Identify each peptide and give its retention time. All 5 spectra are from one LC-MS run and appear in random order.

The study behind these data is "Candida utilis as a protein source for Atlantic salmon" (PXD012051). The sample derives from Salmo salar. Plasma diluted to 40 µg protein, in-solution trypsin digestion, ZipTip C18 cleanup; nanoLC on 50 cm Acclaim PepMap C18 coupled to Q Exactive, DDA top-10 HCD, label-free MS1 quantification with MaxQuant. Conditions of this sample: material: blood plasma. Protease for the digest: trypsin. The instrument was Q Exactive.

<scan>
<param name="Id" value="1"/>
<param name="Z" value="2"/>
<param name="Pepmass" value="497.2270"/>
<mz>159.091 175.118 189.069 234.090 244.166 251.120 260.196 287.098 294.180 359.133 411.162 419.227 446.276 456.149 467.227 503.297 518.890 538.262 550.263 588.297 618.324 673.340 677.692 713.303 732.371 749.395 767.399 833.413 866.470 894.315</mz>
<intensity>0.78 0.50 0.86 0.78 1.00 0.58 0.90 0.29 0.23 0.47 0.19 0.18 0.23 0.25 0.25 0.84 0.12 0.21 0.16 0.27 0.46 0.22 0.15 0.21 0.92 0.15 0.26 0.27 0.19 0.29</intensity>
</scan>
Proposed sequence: C[Carbamidomethyl]TNN[Deamidated]GWIK
Probability correct: 99%
Other contenders: none
Interpreted peaks: 159.091 imm W, 234.090 a2, 260.196 y2, 287.098 int(NN[Deamidated]G), 359.133 int(N[Deamidated]GW), 446.276 y3, 503.297 y4, 618.324 y5, 732.371 y6, 833.413 y7
Recorded at 39.4 min

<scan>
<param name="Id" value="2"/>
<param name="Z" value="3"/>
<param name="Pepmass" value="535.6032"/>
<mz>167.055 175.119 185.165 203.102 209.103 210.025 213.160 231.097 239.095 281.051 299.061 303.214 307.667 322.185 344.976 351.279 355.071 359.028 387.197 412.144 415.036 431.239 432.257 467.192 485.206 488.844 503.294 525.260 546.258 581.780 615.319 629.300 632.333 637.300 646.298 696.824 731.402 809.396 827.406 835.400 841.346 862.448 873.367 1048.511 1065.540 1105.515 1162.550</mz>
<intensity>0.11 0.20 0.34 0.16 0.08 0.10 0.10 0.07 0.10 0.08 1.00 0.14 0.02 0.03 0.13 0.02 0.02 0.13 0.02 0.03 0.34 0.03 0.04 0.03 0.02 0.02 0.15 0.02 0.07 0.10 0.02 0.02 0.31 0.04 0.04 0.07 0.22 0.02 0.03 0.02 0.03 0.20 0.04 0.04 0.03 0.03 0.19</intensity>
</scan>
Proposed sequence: VLTEGGGEMVEAEKR
Probability correct: 99%
Other contenders: none
Interpreted peaks: 175.119 y1, 185.165 a2, 203.102 int(TE-CO), 213.160 b2, 231.097 int(TE), 303.214 y2, 307.667 y5-H2O^2, 432.257 y3, 503.294 y4, 581.780 y11^2, 632.333 y5, 637.300 y12-H2O^2, 646.298 y12^2, 696.824 y13^2, 731.402 y6, 862.448 y7, 1048.511 y9, 1162.550 y11
Recorded at 38.8 min

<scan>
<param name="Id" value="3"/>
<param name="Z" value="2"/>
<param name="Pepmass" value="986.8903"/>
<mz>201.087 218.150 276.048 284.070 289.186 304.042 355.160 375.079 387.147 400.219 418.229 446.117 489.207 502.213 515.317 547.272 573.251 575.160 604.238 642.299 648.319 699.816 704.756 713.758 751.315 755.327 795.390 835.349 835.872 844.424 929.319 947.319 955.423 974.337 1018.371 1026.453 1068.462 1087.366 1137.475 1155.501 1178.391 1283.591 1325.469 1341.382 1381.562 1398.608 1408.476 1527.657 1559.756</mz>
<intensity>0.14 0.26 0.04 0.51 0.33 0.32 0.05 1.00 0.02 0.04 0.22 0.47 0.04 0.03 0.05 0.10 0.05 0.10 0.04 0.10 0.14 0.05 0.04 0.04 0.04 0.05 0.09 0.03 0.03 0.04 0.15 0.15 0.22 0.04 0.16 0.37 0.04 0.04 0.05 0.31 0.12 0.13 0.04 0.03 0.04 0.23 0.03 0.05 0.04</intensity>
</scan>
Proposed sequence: C[Pyro-carbamidomethyl]C[Carbamidomethyl]AAEDKEAC[Carbamidomethyl]FTEEAAK
Probability correct: 90%
Other contenders: none
Interpreted peaks: 201.087 int(AE), 218.150 y2, 276.048 a2, 289.186 y3, 304.042 b2, 375.079 b3, 400.219 y4-H2O, 418.229 y4, 446.117 b4, 502.213 int(EDKE), 547.272 y5, 575.160 b5, 642.299 y11^2, 648.319 y6, 699.816 y12^2, 704.756 b12-H2O^2, 713.758 b12^2, 755.327 y13-H2O^2, 795.390 y7, 929.319 b8-H2O, 947.319 b8, 955.423 y8, 1018.371 b9, 1026.453 y9, 1137.475 y10-H2O, 1155.501 y10, 1178.391 b10, 1283.591 y11, 1325.469 b11, 1398.608 y12, 1408.476 b12-H2O, 1527.657 y13
Recorded at 59.2 min

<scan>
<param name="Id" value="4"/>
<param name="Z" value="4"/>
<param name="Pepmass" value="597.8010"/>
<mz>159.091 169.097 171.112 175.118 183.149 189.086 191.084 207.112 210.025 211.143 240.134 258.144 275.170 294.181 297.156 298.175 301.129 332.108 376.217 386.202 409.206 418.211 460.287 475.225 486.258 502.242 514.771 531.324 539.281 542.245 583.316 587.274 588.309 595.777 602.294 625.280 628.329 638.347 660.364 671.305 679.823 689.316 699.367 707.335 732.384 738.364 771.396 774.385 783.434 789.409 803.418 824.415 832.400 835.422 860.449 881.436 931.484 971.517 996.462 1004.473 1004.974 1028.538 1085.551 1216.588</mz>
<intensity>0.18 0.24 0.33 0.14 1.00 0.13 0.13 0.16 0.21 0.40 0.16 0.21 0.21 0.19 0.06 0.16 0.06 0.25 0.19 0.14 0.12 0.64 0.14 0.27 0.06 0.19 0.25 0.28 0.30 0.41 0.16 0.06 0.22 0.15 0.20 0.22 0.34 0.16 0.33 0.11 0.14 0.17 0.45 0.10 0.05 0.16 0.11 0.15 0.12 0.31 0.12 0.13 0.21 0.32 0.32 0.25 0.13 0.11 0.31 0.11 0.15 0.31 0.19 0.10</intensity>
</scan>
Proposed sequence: VAPLSEDFKGQMGPAAEEAK[Carbamidomethyl]QK
Probability correct: 90%
Other contenders: none
Interpreted peaks: 171.112 b2, 240.134 int(PAA), 258.144 y2-NH3, 275.170 y2, 297.156 int(GPAA), 298.175 int(PLS), 332.108 int(SED), 386.202 y6-H2O^2, 460.287 y3, 514.771 y9^2, 531.324 y4, 542.245 int(PLSED), 660.364 y5, 689.316 int(PLSEDF), 771.396 y6-H2O, 789.409 y6, 860.449 y7, 931.484 y8, 1004.473 y18^2, 1004.974 y18^2 13C, 1028.538 y9, 1085.551 y10, 1216.588 y11
Recorded at 54.3 min

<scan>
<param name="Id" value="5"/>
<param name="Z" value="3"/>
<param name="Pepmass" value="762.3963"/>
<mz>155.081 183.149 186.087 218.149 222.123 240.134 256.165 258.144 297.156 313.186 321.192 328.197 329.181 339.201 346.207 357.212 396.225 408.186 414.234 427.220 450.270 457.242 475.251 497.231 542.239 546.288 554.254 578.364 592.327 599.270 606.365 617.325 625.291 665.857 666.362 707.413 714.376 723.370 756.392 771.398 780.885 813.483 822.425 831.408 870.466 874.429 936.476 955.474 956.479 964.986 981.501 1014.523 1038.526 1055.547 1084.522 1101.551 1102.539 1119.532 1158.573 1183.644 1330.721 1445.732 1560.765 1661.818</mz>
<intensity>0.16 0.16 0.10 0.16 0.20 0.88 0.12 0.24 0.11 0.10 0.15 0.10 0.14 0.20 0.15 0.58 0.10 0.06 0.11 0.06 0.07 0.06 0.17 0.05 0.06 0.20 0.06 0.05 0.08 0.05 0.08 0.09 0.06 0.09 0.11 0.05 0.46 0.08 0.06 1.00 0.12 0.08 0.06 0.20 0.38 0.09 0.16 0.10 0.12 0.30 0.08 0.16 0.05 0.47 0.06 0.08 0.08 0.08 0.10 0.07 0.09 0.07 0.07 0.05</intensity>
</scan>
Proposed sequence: EKVGPLTN[Deamidated]DFKGQVGPAAEQAK
Probability correct: 99%
Other contenders: none
Interpreted peaks: 155.081 int(GP), 186.087 int(GQ), 218.149 y2, 240.134 b2-H2O, 258.144 b2, 297.156 int(GPAA), 328.197 y3-H2O, 329.181 y3-NH3, 339.201 b3-H2O, 346.207 y3, 357.212 b3, 396.225 b4-H2O, 414.234 b4, 427.220 y9-NH3^2, 457.242 y4-H2O, 475.251 y4, 497.231 int(PAAEQ), 546.288 y5, 592.327 y12^2, 606.365 b6-H2O, 617.325 y6, 665.857 y13^2, 666.362 y13^2 13C, 707.413 b7-H2O, 714.376 y7, 723.370 y14^2, 756.392 precursor-H2O^3, 771.398 y8, 780.885 y15^2, 831.408 y16^2, 870.466 y9, 936.476 y18^2, 955.474 b9, 956.479 y19-NH3^2, 964.986 y19^2, 981.501 y10-NH3, 1014.523 y20^2, 1038.526 y11-NH3, 1055.547 y11, 1084.522 b10-H2O, 1102.539 b10, 1183.644 y12, 1330.721 y13, 1445.732 y14, 1560.765 y15, 1661.818 y16
Recorded at 53.4 min